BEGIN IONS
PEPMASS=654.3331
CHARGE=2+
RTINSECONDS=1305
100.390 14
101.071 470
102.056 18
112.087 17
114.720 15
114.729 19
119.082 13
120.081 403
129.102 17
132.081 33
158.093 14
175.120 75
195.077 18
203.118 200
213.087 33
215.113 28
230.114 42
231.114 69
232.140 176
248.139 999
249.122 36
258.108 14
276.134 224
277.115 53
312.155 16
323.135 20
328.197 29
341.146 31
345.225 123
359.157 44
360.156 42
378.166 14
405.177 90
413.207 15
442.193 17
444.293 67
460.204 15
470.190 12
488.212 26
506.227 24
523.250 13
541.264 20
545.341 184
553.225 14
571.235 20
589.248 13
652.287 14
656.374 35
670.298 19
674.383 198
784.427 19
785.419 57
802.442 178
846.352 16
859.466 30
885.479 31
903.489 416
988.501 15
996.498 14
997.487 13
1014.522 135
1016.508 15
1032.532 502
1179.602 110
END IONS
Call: (cam)-AFETQETIVGR
Chance of being right: 75%
Next best: (cam)-AFETQETVIGR [10%]
The order of two neighbouring residues is in doubt.
Fragment assignments (first sequence): {"a1": 101.07, "immonium E": 102.06, "immonium R-NH3": 112.09, "immonium F": 120.08, "y1-NH3": 158.09, "y1": 175.12, "y2-NH3": 215.11, "internal-TQ": 230.11, "y2": 232.14, "a2": 248.14, "internal-QE": 258.11, "b2": 276.13, "internal-ETQ-H2O": 341.15, "internal-ETQ": 359.16, "internal-FET-H2O": 360.16, "internal-FET": 378.17, "b3": 405.18, "y4": 444.29, "internal-TQET": 460.20, "b4-H2O": 488.21, "b4": 506.23, "y5": 545.34, "y6-H2O": 656.37, "y6": 674.38, "y7-H2O": 784.43, "y7-NH3": 785.42, "y7": 802.44, "y8-H2O": 885.48, "y8": 903.49, "y9-H2O": 1014.52, "y9": 1032.53, "y10": 1179.60}

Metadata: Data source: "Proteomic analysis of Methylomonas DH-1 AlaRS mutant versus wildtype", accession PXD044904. Material from Methylomonas sp. was analysed. The sample: strain: DH-1; material: cells; medium: nitrate mineral salts medium with 20% methane. Proteins were digested with trypsin. Note that the data were acquired on Q Exactive Plus with HCD fragmentation.